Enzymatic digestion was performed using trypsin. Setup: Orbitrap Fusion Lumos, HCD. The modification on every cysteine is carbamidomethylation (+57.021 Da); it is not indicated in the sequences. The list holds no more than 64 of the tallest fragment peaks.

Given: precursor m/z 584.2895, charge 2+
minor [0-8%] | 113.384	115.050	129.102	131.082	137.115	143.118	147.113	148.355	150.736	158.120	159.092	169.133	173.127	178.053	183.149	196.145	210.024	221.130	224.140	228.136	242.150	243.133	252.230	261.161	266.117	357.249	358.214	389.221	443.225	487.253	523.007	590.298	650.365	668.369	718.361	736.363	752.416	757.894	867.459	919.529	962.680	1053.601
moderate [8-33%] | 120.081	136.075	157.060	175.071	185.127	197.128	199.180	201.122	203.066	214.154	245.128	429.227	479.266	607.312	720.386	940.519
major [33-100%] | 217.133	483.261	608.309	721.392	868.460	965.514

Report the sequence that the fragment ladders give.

The precursor appears at m/z 584.2895 with charge 2+; its neutral mass is 1166.564 Da.

Beginning at water plus a proton (19.018), read the y ions from the C-terminus:
y1 185.127: +166.109 = R(+10.01)
y3 479.266: +294.139 = maybe F + F
y4 608.309: +129.043 = E
y5 721.392: +113.083 = L/I
y6 868.460: +147.068 = F
y7 965.514: +97.054 = P
Delta (MH+ - last y): 202.06 = a gap that fits A + M, or D + S (order open)

What the steps support is (202.06 Da)PFLE(294.139 Da)R[+10.0083]; they leave the rest open. Any L could be I.

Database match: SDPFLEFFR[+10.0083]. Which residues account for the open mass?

202.06: SD, 202.059 by calculation
294.139: FF, 294.137 by calculation
Calculated mass 1166.564 Da; observed 1166.564 Da.

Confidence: confident
Fragment ions:
immonium F 120.081
a2 175.071
y1 185.127
b2 203.066
PF-CO internal 217.133
LE internal 243.133
PF internal 245.128
FL internal 261.161
PFL internal 358.214
y3 479.266
y7++ 483.261
PFLE internal 487.253
y4-H2O 590.298
y4 608.309
y5 721.392
y6 868.460
y7 965.514